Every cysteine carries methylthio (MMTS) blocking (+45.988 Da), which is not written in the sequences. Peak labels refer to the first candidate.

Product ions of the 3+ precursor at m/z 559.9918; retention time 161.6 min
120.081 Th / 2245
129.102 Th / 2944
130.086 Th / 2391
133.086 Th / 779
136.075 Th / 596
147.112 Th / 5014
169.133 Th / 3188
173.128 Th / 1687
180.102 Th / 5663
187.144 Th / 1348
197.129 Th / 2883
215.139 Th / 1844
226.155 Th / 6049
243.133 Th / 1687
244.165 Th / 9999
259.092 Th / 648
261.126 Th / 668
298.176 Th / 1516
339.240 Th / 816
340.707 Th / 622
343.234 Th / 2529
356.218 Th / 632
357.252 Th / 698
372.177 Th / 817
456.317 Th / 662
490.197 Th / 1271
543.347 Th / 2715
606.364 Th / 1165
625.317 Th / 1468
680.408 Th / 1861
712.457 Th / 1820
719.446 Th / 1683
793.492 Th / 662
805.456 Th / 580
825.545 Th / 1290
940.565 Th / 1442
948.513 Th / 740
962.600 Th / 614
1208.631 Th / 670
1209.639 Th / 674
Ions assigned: y1-H2O+ 129.102, y1-NH3+ 130.086, y1+ 147.112, b2-CH4SO+ 197.129, y2-H2O+ 226.155, y2+ 244.165, b2+ 261.126, y3-H2O+ 339.240, internal LIE 356.218, y3+ 357.252, b4+ 490.197, y6+ 712.457, y7+ 825.545, y8+ 962.600, b10+ 1208.631, b10+ iso1 1209.639
Call: LM[+15.9949]NDILHLIEILPK
Certainty: almost certain, 99%
Other contenders: -
Theoretical neutral mass: 1676.9535 Da; Precursor mass error: +0.0 ppm; Share of listed intensity explained: 50%; Backbone bonds with an ion: 9 of 13; Protein's organism: Saccharomyces cerevisiae; Precursor neutral mass: 1676.954 Da; Order taken from the database: L1-M2, N3-D4, I9-E10

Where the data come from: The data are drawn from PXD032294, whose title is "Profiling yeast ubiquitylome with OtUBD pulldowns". Organism: Saccharomyces cerevisiae. The protein sample was treated with trypsin for digestion. For these measurements the instrument was Q Exactive.